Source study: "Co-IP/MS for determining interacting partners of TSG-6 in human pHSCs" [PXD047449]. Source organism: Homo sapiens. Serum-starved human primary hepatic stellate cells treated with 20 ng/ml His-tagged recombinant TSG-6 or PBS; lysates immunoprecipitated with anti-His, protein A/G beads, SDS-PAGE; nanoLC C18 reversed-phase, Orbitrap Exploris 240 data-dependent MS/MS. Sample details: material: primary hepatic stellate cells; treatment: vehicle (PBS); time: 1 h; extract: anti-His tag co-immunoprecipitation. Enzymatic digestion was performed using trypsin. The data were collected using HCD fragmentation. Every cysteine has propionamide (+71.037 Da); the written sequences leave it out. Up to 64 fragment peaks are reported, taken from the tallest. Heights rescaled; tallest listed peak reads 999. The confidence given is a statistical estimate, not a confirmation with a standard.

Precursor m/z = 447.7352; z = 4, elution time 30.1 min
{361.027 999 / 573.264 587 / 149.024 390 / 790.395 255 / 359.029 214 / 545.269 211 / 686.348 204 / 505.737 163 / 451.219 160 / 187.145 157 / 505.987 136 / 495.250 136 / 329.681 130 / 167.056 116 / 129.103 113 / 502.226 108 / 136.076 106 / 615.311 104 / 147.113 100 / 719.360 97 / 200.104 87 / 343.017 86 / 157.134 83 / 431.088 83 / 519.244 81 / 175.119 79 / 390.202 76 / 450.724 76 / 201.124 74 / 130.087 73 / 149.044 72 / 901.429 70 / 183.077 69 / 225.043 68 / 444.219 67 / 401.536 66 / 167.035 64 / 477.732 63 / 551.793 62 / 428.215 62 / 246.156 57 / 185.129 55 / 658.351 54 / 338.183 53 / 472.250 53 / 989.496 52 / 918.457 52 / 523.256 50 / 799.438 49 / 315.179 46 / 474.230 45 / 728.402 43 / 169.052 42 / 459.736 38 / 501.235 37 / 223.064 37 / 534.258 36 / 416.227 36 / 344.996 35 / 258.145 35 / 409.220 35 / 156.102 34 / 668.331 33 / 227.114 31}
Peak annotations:
147.11	y1
390.20	y3
519.24	y4
719.36	y5
790.40	y6
918.46	y7
459.74	y7++
989.50	y8
495.25	y8++
551.79	y9++
315.18	b3
444.22	b4
573.26	b5
686.35	b6
799.44	b7
129.10	y1-H2O
130.09	y1-NH3
258.15	y2-H2O
501.24	y4-H2O
901.43	y7-NH3
450.72	y7-H2O++
451.22	y7-NH3++
668.33	b6-H2O
416.23	a4
545.27	a5
658.35	a6
502.23	internal-SREE
Proposed peptide: ASREEILAQAK(+72.02)ENEK (moderate)